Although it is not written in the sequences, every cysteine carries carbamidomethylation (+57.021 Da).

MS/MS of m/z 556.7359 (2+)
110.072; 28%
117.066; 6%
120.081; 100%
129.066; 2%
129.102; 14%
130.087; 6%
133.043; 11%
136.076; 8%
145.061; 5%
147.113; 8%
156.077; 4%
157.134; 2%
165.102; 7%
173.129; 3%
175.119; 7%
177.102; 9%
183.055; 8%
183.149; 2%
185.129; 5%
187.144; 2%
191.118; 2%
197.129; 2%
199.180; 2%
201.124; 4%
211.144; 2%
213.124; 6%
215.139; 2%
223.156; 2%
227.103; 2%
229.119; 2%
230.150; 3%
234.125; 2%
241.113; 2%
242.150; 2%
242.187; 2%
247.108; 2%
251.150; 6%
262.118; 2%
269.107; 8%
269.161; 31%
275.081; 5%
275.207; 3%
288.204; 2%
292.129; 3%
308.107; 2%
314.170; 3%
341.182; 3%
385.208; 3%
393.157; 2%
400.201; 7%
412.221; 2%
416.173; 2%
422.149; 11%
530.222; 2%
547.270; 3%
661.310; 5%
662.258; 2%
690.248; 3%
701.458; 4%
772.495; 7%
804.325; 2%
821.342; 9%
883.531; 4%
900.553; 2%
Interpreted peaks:
110.072,immonium H
117.066,a2
120.081,immonium F
133.043,immonium C(cam)
145.061,b2
234.125,int(NF-28)
241.113,int(MH-28)
251.150,y2-18
262.118,int(NF)
269.107,int(MH)
269.161,y2
275.081,int(CN)
292.129,b3
308.107,int(FC)
393.157,int(NFM)
400.201,y3
416.173,int(FMH)
422.149,int(FCN)
547.270,y4
661.310,y5
821.342,y6
Likeliest peptide: SGFCNFMHL (confidence 99%)
Modifications: only the fixed ones
Formula: C49H69N13O13S2
Theoretical neutral mass: 1111.4579 Da
Error: -0.6 ppm
Bond coverage: 6 of 8
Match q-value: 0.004
Neutral mass: 1111.457 Da
Peptide ends: one end was not made by the enzyme

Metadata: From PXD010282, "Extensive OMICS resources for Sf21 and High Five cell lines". Organisms in this study: Spodoptera frugiperda and Trichoplusia ni. Proteogenomic resource study building genome assemblies and gene predictions for the insect cell lines Sf21 (Spodoptera frugiperda) and High Five (Trichoplusia ni). Deep proteomes of each cell line were acquired to validate predicted genes; there is no experimental treatment. Experimental condition: strain: Sf21; material: cells; extract: tryptic peptides, high pH reversed-phase prefractionated; method: MaxQuant Andromeda peak list, HCD FTMS. Digestion of the proteins employed trypsin. Where isotope peaks gave a fragment's charge, it was converted to its singly charged m/z.